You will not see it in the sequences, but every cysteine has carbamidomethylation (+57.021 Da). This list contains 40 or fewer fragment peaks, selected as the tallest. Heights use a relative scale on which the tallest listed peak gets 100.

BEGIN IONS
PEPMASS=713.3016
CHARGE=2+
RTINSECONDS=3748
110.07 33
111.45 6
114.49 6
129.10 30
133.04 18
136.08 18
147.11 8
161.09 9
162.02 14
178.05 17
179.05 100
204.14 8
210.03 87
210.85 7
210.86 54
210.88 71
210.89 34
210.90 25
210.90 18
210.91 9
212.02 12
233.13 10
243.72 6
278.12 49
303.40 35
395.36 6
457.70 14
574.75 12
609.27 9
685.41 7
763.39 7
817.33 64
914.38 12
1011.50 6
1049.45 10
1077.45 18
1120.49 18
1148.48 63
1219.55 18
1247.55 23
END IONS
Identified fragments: 133.04: C(cam) immonium, 136.08: Y immonium, 179.05: y1, 278.12: y2, 457.70: b8^2+, 574.75: b10^2+, 609.27: y5, 817.33: b7, 914.38: b8, 1049.45: a9, 1077.45: b9, 1120.49: a10, 1148.48: b10, 1219.55: a11, 1247.55: b11
First choice: RPSSNCDPYAVC
Match confidence: high
Modified residues: only the fixed ones
Formula: C57H88N18O21S2
Calculated monoisotopic mass: 1424.5813 Da
Cleavages seen: 5 of 11
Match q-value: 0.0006
Source protein: Glutamine synthetase 1, mitochondrial (Gs1, P20477)
Neutral mass: 1424.589 Da

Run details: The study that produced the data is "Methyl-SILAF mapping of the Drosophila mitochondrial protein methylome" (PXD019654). The sample was obtained from Drosophila melanogaster. Digest: trypsin. Spectra were acquired by HCD fragmentation.